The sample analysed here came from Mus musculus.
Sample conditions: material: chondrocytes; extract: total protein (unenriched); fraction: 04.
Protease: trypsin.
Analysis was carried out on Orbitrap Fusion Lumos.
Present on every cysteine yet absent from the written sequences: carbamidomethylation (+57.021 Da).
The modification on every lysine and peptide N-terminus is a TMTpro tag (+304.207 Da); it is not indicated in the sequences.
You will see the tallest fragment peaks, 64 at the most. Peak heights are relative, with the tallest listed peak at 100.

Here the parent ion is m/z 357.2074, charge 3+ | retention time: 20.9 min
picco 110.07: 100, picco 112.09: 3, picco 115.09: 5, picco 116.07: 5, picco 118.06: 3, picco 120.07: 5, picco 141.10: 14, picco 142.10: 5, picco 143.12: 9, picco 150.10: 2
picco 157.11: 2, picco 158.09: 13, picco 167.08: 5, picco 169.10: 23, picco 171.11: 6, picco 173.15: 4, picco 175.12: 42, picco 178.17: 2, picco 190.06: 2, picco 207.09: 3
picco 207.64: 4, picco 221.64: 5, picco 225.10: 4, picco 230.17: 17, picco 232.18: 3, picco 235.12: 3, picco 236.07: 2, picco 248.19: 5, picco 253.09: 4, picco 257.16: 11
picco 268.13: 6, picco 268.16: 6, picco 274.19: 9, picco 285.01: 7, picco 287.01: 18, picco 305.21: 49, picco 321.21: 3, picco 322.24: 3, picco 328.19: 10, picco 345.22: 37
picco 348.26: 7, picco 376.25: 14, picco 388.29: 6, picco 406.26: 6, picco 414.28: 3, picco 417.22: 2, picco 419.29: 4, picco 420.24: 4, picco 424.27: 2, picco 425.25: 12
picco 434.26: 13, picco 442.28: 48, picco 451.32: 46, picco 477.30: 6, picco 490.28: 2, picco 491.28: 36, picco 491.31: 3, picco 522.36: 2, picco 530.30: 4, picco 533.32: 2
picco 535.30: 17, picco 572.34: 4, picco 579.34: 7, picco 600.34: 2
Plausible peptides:
  ADHPAVR, probability 0.99
Modifications: only the fixed ones
Elemental formula: C40[13C]7H77N13[15N]2O13
Monoisotopic mass: 1068.6001 Da
Mass error: +0.3 ppm
Share of listed intensity explained: 70%
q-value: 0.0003
From protein: CGG triplet repeat-binding protein 1 (Cggbp1, Q8BHG9)
Protein positions: 121-127
Taxon: Mus musculus
Peak assignments:
picco 110.07: 100 <immonium H>, picco 112.09: 3 <immonium R-NH3>, picco 115.09: 5 <n/a>, picco 116.07: 5 <n/a>, picco 118.06: 3 <n/a>, picco 120.07: 5 <n/a>, picco 141.10: 14 <int(PA-CO)>, picco 142.10: 5 <n/a>, picco 143.12: 9 <int(AV-CO)>, picco 150.10: 2 <n/a>
picco 157.11: 2 <y1-H2O>, picco 158.09: 13 <y1-NH3>, picco 167.08: 5 <n/a>, picco 169.10: 23 <int(PA)>, picco 171.11: 6 <int(AV)>, picco 173.15: 4 <n/a>, picco 175.12: 42 <y1>, picco 178.17: 2 <n/a>, picco 190.06: 2 <n/a>, picco 207.09: 3 <n/a>
picco 207.64: 4 <n/a>, picco 221.64: 5 <y4++>, picco 225.10: 4 <int(DH-CO)>, picco 230.17: 17 <n/a>, picco 232.18: 3 <n/a>, picco 235.12: 3 <int(HP)>, picco 236.07: 2 <n/a>, picco 248.19: 5 <n/a>, picco 253.09: 4 <int(DH)>, picco 257.16: 11 <y2-NH3>
picco 268.13: 6 <n/a>, picco 268.16: 6 <int(PAV)>, picco 274.19: 9 <y2>, picco 285.01: 7 <n/a>, picco 287.01: 18 <n/a>, picco 305.21: 49 <tag ion>, picco 321.21: 3 <n/a>, picco 322.24: 3 <n/a>, picco 328.19: 10 <y3-NH3>, picco 345.22: 37 <y3>
picco 348.26: 7 <a1>, picco 376.25: 14 <b1>, picco 388.29: 6 <n/a>, picco 406.26: 6 <n/a>, picco 414.28: 3 <n/a>, picco 417.22: 2 <n/a>, picco 419.29: 4 <n/a>, picco 420.24: 4 <n/a>, picco 424.27: 2 <y4-H2O>, picco 425.25: 12 <y4-NH3>
picco 434.26: 13 <n/a>, picco 442.28: 48 <y4>, picco 451.32: 46 <n/a>, picco 477.30: 6 <n/a>, picco 490.28: 2 <n/a>, picco 491.28: 36 <b2>, picco 491.31: 3 <n/a>, picco 522.36: 2 <n/a>, picco 530.30: 4 <n/a>, picco 533.32: 2 <n/a>
picco 535.30: 17 <parent++>, picco 572.34: 4 <n/a>, picco 579.34: 7 <y5>, picco 600.34: 2 <a3>